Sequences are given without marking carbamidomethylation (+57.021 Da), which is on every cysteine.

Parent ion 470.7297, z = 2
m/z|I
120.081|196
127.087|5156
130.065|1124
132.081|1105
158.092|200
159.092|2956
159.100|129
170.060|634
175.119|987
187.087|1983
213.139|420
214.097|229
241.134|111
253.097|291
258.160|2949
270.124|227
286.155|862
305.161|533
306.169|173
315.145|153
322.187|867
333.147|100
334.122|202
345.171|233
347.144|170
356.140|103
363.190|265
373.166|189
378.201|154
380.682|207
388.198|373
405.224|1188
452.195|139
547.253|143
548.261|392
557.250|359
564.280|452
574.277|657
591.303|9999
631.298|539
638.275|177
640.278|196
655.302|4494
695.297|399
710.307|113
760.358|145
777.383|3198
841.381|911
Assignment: VWWM(+15.99)FR
Assignment confidence: 95%
Modified residues: oxidation on M4; Calculated mass: 939.4425 Da; Measured neutral mass: 939.445 Da; Order not fixed by the main ion series: W3-M4
Annotation:
120.081,Imm-F
158.092,y1-NH3
159.092,Imm-W
175.119,y1
258.160,a2
286.155,b2
305.161,y2-NH3
322.187,y2
405.224,y3-CH4SO
452.195,y3-NH3
591.303,y4-CH4SO
638.275,y4-NH3
655.302,y4
777.383,y5-CH4SO
841.381,y5

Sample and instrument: The sample under study is from Homo sapiens. Sample details: clinical group: histologically normal; time: adult; material: liver; extract: SDS-PAGE gel protein fractionation; method: gel fractionation, LTQ Orbitrap Elite; fraction: 15. The peptides result from digestion with trypsin. Fragmentation | HCD.